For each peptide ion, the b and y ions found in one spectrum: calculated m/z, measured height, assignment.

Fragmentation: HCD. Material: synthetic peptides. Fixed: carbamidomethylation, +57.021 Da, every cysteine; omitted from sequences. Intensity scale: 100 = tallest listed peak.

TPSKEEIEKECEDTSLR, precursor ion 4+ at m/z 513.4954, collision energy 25
- m/z = 175.1190 | h = 2 | label = y1
- m/z = 199.1077 | h = 6 | label = b2
- m/z = 238.6450 | h = 2 | label = y4²⁺
- m/z = 288.2030 | h = 4 | label = y2
- m/z = 336.6636 | h = 2 | label = b6²⁺
- m/z = 375.2350 | h = 17 | label = y3
- m/z = 393.2056 | h = 3 | label = b7²⁺
- m/z = 444.5431 | h = 2 | label = b11³⁺
- m/z = 460.5539 | h = 1 | label = y11³⁺
- m/z = 476.2827 | h = 21 | label = y4
- m/z = 487.5573 | h = 5 | label = b12³⁺
- m/z = 525.8996 | h = 17 | label = b13³⁺
- m/z = 559.5822 | h = 4 | label = b14³⁺
- m/z = 569.2639 | h = 4 | label = y9²⁺
- m/z = 589.2806 | h = 4 | label = y14³⁺
- m/z = 591.3097 | h = 14 | label = y5
- m/z = 618.2913 | h = 48 | label = y15³⁺
- m/z = 633.7852 | h = 16 | label = y10²⁺
- m/z = 650.6422 | h = 100 | label = y16³⁺
- m/z = 666.3110 | h = 2 | label = b11²⁺
- m/z = 672.3199 | h = 4 | label = b6
- m/z = 690.3272 | h = 6 | label = y11²⁺
- m/z = 720.3522 | h = 2 | label = y6
- m/z = 730.8323 | h = 3 | label = b12²⁺
- m/z = 754.8485 | h = 3 | label = y12²⁺
- m/z = 788.3458 | h = 7 | label = b13²⁺
- m/z = 819.3698 | h = 5 | label = y13²⁺
- m/z = 883.4173 | h = 1 | label = y14²⁺

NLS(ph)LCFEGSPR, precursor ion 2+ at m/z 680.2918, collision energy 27
- m/z = 175.1190 | h = 8 | label = y1
- m/z = 228.1343 | h = 51 | label = b2
- m/z = 272.1717 | h = 30 | label = y2
- m/z = 359.2037 | h = 12 | label = y3
- m/z = 395.1326 | h = 13 | label = b3
- m/z = 416.2252 | h = 47 | label = y4
- m/z = 426.6871 | h = 8 | label = y7²⁺
- m/z = 483.2291 | h = 4 | label = y8²⁺
- m/z = 545.2678 | h = 42 | label = y5
- m/z = 692.3362 | h = 84 | label = y6
- m/z = 852.3669 | h = 100 | label = y7
- m/z = 965.4509 | h = 91 | label = y8
- m/z = 1132.4493 | h = 77 | label = y9

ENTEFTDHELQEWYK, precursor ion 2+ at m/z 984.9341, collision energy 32
- m/z = 147.1128 | h = 52 | label = y1
- m/z = 244.0928 | h = 38 | label = b2
- m/z = 310.1761 | h = 100 | label = y2
- m/z = 345.1405 | h = 21 | label = b3
- m/z = 474.1831 | h = 15 | label = b4
- m/z = 496.2554 | h = 49 | label = y3
- m/z = 566.7747 | h = 12 | label = y8²⁺
- m/z = 621.2515 | h = 3 | label = b5
- m/z = 624.2882 | h = 4 | label = y9²⁺
- m/z = 625.2980 | h = 35 | label = y4
- m/z = 672.7888 | h = 6 | label = b11²⁺
- m/z = 674.8120 | h = 12 | label = y10²⁺
- m/z = 737.3101 | h = 7 | label = b12²⁺
- m/z = 748.3463 | h = 27 | label = y11²⁺
- m/z = 753.3566 | h = 27 | label = y5
- m/z = 812.8676 | h = 13 | label = y12²⁺
- m/z = 837.3261 | h = 6 | label = b7
- m/z = 863.3914 | h = 32 | label = y13²⁺
- m/z = 866.4407 | h = 35 | label = y6
- m/z = 911.8814 | h = 5 | label = b14²⁺
- m/z = 920.4128 | h = 12 | label = y14²⁺
- m/z = 974.3850 | h = 23 | label = b8
- m/z = 995.4833 | h = 36 | label = y7
- m/z = 1103.4276 | h = 34 | label = b9
- m/z = 1132.5422 | h = 47 | label = y8
- m/z = 1216.5117 | h = 24 | label = b10
- m/z = 1247.5691 | h = 32 | label = y9
- m/z = 1344.5702 | h = 30 | label = b11
- m/z = 1348.6168 | h = 48 | label = y10
- m/z = 1473.6128 | h = 49 | label = b12
- m/z = 1495.6852 | h = 39 | label = y11
- m/z = 1624.7278 | h = 9 | label = y12
- m/z = 1659.6921 | h = 12 | label = b13
- m/z = 1725.7755 | h = 6 | label = y13
- m/z = 1822.7555 | h = 4 | label = b14

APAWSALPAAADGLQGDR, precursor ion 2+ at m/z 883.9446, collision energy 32
- m/z = 169.0972 | h = 12 | label = b2
- m/z = 175.1190 | h = 10 | label = y1
- m/z = 240.1343 | h = 13 | label = b3
- m/z = 347.1674 | h = 1 | label = y3
- m/z = 426.2136 | h = 6 | label = b4
- m/z = 475.2259 | h = 2 | label = y4
- m/z = 513.2456 | h = 9 | label = b5
- m/z = 535.7649 | h = 2 | label = y11²⁺
- m/z = 584.2827 | h = 8 | label = b6
- m/z = 645.3315 | h = 30 | label = y6
- m/z = 697.3668 | h = 6 | label = b7
- m/z = 760.3584 | h = 3 | label = y7
- m/z = 831.3955 | h = 4 | label = y8
- m/z = 902.4326 | h = 4 | label = y9
- m/z = 973.4697 | h = 5 | label = y10
- m/z = 1070.5225 | h = 100 | label = y11
- m/z = 1183.6066 | h = 14 | label = y12
- m/z = 1254.6437 | h = 11 | label = y13
- m/z = 1341.6757 | h = 18 | label = y14
- m/z = 1527.7550 | h = 3 | label = y15
- m/z = 1598.7921 | h = 3 | label = y16

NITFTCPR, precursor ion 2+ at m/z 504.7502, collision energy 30
- m/z = 175.1190 | h = 1 | label = y1
- m/z = 228.1343 | h = 14 | label = b2
- m/z = 272.1717 | h = 4 | label = y2
- m/z = 329.1819 | h = 4 | label = b3
- m/z = 432.2024 | h = 5 | label = y3
- m/z = 533.2501 | h = 16 | label = y4
- m/z = 680.3185 | h = 26 | label = y5
- m/z = 737.3287 | h = 3 | label = b6
- m/z = 781.3661 | h = 100 | label = y6